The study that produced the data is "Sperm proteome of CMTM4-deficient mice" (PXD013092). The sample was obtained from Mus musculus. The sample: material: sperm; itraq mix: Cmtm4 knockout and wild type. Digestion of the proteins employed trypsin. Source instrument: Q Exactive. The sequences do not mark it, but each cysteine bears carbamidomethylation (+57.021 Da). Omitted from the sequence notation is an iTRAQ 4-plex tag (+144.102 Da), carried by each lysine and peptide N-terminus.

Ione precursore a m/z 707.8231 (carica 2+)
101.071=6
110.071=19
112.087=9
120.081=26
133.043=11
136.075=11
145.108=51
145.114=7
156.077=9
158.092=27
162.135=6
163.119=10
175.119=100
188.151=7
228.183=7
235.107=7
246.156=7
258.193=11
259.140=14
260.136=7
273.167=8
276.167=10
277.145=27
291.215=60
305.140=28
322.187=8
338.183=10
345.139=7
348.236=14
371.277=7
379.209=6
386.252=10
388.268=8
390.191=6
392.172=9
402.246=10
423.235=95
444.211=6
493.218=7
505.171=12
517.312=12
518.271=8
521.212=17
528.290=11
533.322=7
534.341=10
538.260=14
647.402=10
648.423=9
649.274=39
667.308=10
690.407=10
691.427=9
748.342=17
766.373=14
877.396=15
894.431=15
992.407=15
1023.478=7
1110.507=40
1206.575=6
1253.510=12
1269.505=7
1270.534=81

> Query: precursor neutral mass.
1413.632 Da, calculated as (m/z − 1.00728) × 2.

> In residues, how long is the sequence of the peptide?
The peptide has 10 residues.

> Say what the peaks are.
101.071 imm(Q), 112.087 imm(R-17), 120.081 imm(F), 133.043 imm(C(cam)), 145.108 cleaved tag, 158.092 y1-17, 175.119 y1, 259.140 y2-17, 276.167 y2, 277.145 a1, 305.140 b1, 345.139 internal-SEQ, 392.172 b2, 423.235 y3, 444.211 internal-SEQV, 493.218 a3, 521.212 b3, 538.260 y4, 649.274 b4, 667.308 y5, 748.342 b5, 766.373 y6, 894.431 y7, 992.407 b7, 1023.478 y8, 1110.507 y9

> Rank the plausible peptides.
{"CSEQVEDFTR": "99%"}

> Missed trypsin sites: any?
Zero missed sites.

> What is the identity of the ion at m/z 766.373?
mz=766.373; ion=y6; description=the last 6 residues (VEDFTR), charge 1+

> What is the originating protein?
COX assembly mitochondrial protein homolog (Cmc1, Q9CPZ8), residues 31 to 40.

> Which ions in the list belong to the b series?
b1, b2, b3, b4, b5 and b7.